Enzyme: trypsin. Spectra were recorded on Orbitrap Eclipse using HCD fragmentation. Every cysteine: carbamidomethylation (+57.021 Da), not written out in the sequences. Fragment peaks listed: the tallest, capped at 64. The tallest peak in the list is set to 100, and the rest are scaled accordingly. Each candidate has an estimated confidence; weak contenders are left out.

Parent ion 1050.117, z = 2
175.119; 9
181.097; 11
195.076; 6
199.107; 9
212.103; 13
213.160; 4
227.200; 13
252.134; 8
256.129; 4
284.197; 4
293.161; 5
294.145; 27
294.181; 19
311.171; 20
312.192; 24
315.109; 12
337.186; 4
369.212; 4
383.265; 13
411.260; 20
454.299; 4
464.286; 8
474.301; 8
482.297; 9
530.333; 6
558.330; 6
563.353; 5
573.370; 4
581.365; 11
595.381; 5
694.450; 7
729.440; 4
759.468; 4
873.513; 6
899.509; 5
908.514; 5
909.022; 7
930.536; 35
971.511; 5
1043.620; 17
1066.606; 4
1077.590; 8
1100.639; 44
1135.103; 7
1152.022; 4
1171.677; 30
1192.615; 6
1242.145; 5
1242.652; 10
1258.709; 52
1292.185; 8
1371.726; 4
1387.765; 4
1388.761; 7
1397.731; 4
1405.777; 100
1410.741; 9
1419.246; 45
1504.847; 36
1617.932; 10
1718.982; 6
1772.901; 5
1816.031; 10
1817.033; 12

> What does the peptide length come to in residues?
21 amino acid residues.

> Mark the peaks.
175.119 [y1], 474.301 [y4], 573.370 [y5], 759.468 [y7], 873.513 [y8], 930.536 [y9], 1043.620 [y10], 1100.639 [y11], 1171.677 [y12], 1258.709 [y13], 1405.777 [y14], 1504.847 [y15], 1617.932 [y16], 1718.982 [y17], 1816.031 [y18], 908.514 [y18++], 284.197 [b3], 482.297 [b5], 595.381 [b6], 694.450 [b7], 1387.765 [y14-H2O], 1388.761 [y14-NH3], 899.509 [y18-H2O++], 464.286 [b5-H2O], 454.299 [a5], 181.097 [int(PT-H2O)], 199.107 [int(PT)], 213.160 [int(LV)], 294.181 [int(IPT-H2O)], 312.192 [int(IPT)], 369.212 [int(GIPT)], 411.260 [int(PTLV)], 558.330 [int(PTLVF)], 909.022 [y18++ M+1], 1817.033 [y18 M+1]

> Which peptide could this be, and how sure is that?
LGIPTLVFSAGLGNSVVSVLR, high

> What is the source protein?
7-methylguanosine phosphate-specific 5'-nucleotidase (cN-IIIB, Q9W197), residues 163 to 183.

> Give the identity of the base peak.
The peak at m/z 1405.777 is assigned to y14, which represents the last 14 residues (FSAGLGNSVVSVLR), charge 1+.

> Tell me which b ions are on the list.
b3, b5, b6 and b7.